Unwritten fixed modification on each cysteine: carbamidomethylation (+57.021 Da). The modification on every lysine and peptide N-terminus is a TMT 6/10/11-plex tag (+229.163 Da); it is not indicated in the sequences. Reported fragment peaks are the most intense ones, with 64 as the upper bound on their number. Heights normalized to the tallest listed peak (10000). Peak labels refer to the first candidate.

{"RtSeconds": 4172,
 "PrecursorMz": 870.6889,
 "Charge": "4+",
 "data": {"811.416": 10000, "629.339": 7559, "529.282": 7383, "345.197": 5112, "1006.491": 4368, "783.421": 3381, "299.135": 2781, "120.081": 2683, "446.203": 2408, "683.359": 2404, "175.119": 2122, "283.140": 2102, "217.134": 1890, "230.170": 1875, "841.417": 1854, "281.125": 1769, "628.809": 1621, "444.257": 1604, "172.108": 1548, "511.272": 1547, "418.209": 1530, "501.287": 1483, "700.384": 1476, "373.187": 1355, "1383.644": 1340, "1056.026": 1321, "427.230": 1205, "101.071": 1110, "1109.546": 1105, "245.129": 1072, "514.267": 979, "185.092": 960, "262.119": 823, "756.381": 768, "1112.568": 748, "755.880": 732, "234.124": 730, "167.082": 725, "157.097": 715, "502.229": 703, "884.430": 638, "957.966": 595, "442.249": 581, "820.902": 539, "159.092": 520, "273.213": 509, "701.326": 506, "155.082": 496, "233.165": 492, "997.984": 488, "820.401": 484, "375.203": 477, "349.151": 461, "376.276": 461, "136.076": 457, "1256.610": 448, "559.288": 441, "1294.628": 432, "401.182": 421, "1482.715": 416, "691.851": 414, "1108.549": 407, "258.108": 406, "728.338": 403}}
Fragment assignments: [(811.416, "b6"), (629.339, "y6"), (529.282, "b3"), (345.197, "b1"), (1006.491, "y17^2+"), (783.421, "a6"), (299.135, "internal PSN"), (120.081, "Imm-F"), (446.203, "internal PSNF"), (683.359, "b5"), (175.119, "y1"), (283.140, "internal PGQ"), (217.134, "internal PF-CO"), (230.170, "whole tag"), (841.417, "y8"), (281.125, "internal PSN-H2O"), (444.257, "y4"), (511.272, "b3-H2O"), (501.287, "a3"), (373.187, "internal PFQ"), (1056.026, "y18^2+"), (427.230, "y4-NH3"), (101.071, "Imm-Q"), (1109.546, "b9"), (245.129, "internal PF"), (185.092, "internal PS"), (262.119, "internal NF"), (756.381, "y13^2+ M+1"), (1112.568, "y19^2+"), (755.880, "y13^2+"), (234.124, "internal NF-CO"), (167.082, "internal PS-H2O"), (157.097, "internal PS-CO"), (502.229, "internal PFQE"), (884.430, "y15^2+"), (957.966, "y16^2+"), (442.249, "b2"), (820.902, "y14^2+ M+1"), (159.092, "Imm-W"), (701.326, "internal PFQEQA"), (155.082, "internal PG"), (997.984, "y17-NH3^2+"), (820.401, "y14^2+"), (375.203, "internal NFI"), (349.151, "internal SNF"), (1256.610, "b10"), (559.288, "internal PSNFI"), (1294.628, "y11-NH3"), (691.851, "y12^2+"), (1108.549, "y10-NH3"), (258.108, "internal QE")]
Ranking:
1. DPSPGQPSNFIVPFQEQAWQRPDGQPATR (high)
PTMs: only the fixed ones; Chemical formula: C152[13C]4H232N43[15N]O47; Monoisotopic mass: 3478.7221 Da; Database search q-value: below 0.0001; Source protein: Basement membrane-specific heparan sulfate proteoglycan core protein (Hspg2, Q05793); Measured neutral mass: 3478.726 Da; Order not fixed by the main ion series: P4-G5, P7-N9, A18-R21, P22-D23, G24-Q25, P26-T28

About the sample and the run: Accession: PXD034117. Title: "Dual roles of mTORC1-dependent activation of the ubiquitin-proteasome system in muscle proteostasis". The biological source of the sample is Mus musculus. Protease used: trypsin. Instrument for these spectra: Q Exactive HF.